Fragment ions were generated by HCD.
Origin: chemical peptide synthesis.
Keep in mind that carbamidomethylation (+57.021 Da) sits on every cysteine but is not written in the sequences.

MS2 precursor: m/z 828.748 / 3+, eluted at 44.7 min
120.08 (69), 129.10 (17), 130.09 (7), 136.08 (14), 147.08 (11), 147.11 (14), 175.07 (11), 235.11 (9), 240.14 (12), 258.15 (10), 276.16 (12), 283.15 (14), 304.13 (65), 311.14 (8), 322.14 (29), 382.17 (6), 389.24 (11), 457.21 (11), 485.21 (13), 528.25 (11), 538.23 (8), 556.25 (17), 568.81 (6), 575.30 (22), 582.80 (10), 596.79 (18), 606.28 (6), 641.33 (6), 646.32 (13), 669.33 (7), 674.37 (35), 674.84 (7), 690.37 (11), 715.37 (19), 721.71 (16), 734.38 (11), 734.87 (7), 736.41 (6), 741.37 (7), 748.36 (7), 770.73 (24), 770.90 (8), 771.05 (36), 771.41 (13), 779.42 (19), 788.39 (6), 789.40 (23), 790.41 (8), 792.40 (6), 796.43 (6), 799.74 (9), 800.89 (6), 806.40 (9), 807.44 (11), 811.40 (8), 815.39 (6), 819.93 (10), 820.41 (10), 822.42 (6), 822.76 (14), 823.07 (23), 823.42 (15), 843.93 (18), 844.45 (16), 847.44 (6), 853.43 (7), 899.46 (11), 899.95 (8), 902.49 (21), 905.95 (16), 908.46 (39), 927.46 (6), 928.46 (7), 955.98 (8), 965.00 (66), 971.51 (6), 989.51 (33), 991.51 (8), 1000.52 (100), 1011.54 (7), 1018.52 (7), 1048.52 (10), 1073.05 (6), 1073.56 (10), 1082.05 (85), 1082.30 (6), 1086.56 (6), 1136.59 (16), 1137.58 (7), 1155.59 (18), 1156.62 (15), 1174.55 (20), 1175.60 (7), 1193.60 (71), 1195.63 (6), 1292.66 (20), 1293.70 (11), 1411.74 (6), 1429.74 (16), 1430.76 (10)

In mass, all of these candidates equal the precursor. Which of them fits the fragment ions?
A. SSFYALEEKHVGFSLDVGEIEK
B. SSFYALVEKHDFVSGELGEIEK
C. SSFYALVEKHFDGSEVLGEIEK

A, which is SSFYALEEKHVGFSLDVGEIEK.

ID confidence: very strong
Explained peaks: {"120.08": "imm(F)", "129.10": "y1-H2O", "130.09": "y1-NH3", "136.08": "imm(Y)", "147.08": "a2", "147.11": "y1", "175.07": "b2", "235.11": "internal SF", "258.15": "y2-H2O", "276.16": "y2", "283.15": "internal FY-CO", "304.13": "b3-H2O", "311.14": "internal FY", "322.14": "b3", "382.17": "internal FYA", "389.24": "y3", "457.21": "a4", "485.21": "b4", "528.25": "b9^2+", "538.23": "b5-H2O", "556.25": "b5", "575.30": "y5", "596.79": "b10^2+", "641.33": "a6", "646.32": "b11^2+", "669.33": "b6", "674.37": "y6", "674.84": "b12^2+", "715.37": "y13^2+", "748.36": "b13^2+", "770.73": "y20^3+", "770.90": "y14-NH3^2+", "771.41": "y14-NH3^2+ M+1", "779.42": "y14^2+", "789.40": "y7", "799.74": "y21^3+", "822.76": "parent-H2O^3+", "823.07": "parent-NH3^3+", "843.93": "y15^2+", "899.46": "y16-H2O^2+", "899.95": "y16-NH3^2+", "902.49": "y8", "905.95": "b16^2+", "908.46": "y16^2+", "955.98": "y17-H2O^2+", "965.00": "y17^2+", "971.51": "y9-H2O", "989.51": "y9", "991.51": "y18-H2O^2+", "1000.52": "y18^2+", "1073.05": "y19-H2O^2+", "1082.05": "y19^2+", "1136.59": "y10", "1155.59": "y20^2+", "1174.55": "b10-H2O", "1175.60": "y11-H2O", "1193.60": "y11", "1292.66": "y12", "1411.74": "y13-H2O", "1429.74": "y13"}